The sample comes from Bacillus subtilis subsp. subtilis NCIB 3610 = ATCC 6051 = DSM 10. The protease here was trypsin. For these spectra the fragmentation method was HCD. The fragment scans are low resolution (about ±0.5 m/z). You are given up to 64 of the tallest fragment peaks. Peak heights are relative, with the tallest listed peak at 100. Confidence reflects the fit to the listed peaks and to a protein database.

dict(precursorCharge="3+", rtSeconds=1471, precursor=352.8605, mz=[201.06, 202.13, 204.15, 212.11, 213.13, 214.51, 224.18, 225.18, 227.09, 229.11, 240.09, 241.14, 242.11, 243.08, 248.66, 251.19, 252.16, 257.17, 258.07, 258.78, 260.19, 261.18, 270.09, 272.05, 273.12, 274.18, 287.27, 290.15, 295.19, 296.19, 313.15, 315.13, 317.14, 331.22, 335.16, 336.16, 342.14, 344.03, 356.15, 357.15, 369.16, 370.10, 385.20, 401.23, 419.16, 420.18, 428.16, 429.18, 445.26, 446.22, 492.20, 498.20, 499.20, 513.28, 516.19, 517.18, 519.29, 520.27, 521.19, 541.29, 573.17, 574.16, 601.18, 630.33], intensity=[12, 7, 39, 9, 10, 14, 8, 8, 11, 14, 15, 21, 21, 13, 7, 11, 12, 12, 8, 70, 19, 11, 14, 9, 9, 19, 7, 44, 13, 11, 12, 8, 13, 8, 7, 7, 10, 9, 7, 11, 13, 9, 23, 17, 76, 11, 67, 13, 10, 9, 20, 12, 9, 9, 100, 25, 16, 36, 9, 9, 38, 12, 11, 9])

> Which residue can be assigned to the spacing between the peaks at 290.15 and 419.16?
It works out to 129.01, which fits glutamate (E) (residue mass 129.04).

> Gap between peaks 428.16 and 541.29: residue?
Observed difference: 113.13. Matching residue: leucine or isoleucine (L/I). Residue mass: 113.08.

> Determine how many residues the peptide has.
9 residues.

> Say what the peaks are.
290.15  y2 +DR
419.16  y3 +E
516.19  y4 +P
258.78  y4++
315.13  y5++ +I
313.15  b3 +AKL
428.16  b4 +D
541.29  b5 +I
420.18  y3 isotope
517.18  y4 isotope

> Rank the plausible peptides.
1. AKLDIPEDR, probability 99%

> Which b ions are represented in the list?
b3, b4 and b5.

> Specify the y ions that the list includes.
y2, y3, y4 and y5.

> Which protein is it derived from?
Beta sliding clamp (dnaN, P05649), residues 189 to 197.